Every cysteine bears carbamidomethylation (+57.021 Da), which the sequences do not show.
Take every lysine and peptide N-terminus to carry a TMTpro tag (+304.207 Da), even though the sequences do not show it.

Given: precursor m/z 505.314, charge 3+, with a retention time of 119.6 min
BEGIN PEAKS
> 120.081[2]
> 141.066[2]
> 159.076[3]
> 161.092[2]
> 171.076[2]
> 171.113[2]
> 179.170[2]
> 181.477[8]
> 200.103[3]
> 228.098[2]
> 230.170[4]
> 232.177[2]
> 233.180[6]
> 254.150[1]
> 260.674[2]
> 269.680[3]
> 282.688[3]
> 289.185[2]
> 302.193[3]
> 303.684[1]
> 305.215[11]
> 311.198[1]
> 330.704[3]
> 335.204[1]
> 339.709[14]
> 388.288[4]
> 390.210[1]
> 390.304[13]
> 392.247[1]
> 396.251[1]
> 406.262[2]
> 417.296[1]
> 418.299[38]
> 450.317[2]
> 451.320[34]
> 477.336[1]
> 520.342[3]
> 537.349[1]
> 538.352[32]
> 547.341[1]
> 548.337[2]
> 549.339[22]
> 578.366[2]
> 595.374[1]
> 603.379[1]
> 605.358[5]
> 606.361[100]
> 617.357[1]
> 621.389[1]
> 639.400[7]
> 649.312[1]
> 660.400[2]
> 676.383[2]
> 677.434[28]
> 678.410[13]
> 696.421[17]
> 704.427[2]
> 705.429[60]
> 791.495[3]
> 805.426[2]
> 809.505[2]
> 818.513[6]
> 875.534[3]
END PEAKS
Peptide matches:
1) LMGVLGTSK	99%
Explained intensity: 84%
Bond coverage: 8 of 8
Precursor neutral mass: 1512.920 Da
Order not fixed by the main ion series: none
Annotated peaks: 141.066 = internal-GT-H2O, 159.076 = internal-GT, 171.113 = internal-LG, 260.674 = y2-H2O++, 269.680 = y2++, 305.215 = cleaved tag, 311.198 = y3-H2O++, 339.709 = y4-H2O++, 390.304 = a1, 396.251 = y5-H2O++, 418.299 = b1, 451.320 = y1, 520.342 = y2-H2O, 538.352 = y2, 549.339 = b2, 578.366 = a3, 606.361 = b3, 621.389 = y3-H2O, 639.400 = y3, 677.434 = a4, 678.410 = y4-H2O, 696.421 = y4, 705.429 = b4, 791.495 = y5-H2O, 809.505 = y5, 818.513 = b5, 875.534 = b6

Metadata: The study's record names Homo sapiens and Mus musculus. Experimental condition: run type: fraction series; material: hippocampus; tmt channels: wild type and Crbn knockout mice (4 each); fraction: 14. Digest: trypsin. Mass spectrometer: Orbitrap Eclipse. Fragmentation method: HCD.